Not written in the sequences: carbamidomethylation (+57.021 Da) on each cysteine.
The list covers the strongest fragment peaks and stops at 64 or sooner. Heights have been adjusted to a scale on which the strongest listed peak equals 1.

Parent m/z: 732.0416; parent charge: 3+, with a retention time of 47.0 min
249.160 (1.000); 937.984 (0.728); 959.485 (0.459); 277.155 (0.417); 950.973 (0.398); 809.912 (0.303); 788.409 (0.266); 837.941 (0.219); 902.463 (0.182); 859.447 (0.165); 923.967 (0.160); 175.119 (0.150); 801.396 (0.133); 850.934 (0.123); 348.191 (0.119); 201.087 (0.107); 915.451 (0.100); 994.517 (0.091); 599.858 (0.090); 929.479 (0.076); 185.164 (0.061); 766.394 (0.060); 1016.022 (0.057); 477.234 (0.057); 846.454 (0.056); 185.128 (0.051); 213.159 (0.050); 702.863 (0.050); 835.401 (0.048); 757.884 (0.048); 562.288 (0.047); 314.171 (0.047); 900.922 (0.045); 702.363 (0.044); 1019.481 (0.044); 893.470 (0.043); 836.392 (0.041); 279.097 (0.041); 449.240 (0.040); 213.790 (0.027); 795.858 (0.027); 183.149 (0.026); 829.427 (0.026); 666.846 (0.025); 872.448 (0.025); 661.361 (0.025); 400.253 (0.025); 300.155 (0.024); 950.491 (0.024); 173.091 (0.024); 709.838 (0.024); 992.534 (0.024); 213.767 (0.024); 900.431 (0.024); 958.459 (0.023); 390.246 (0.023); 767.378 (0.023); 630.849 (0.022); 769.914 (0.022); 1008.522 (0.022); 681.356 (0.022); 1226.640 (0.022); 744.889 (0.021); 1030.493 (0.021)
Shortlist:
#1 YLAEVSQATARDEVVEK[+43.0058]SR, tentative, 45%
Peak assignments:
  173.091 internal AT
  175.119 y(1)+
  185.128 internal LA
  201.087 internal AE
  249.160 a(2)+
  277.155 b(2)+
  300.155 internal AEV
  314.171 internal LAE
  348.191 b(3)+
  449.240 a(4)+
  477.234 b(4)+
  562.288 y(4)+
  661.361 y(5)+
  666.846 y(11)++
  702.363 y(12)++
  702.863 y(12)++ M+1
  757.884 y(13)-NH3++
  766.394 y(13)++
  767.378 b(14)++
  801.396 y(14)-NH3++
  809.912 y(14)++
  850.934 y(15)-NH3++
  859.447 y(15)++
  872.448 y(7)-NH3+
  915.451 y(16)-NH3++
  923.967 y(16)++
  950.973 y(17)-NH3++
  959.485 y(17)++
  1016.022 y(18)++

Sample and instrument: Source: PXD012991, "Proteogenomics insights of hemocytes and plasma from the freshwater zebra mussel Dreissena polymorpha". Taxon: Dreissena polymorpha. The proteins underwent trypsin digestion. The mass spectrometer was Q Exactive.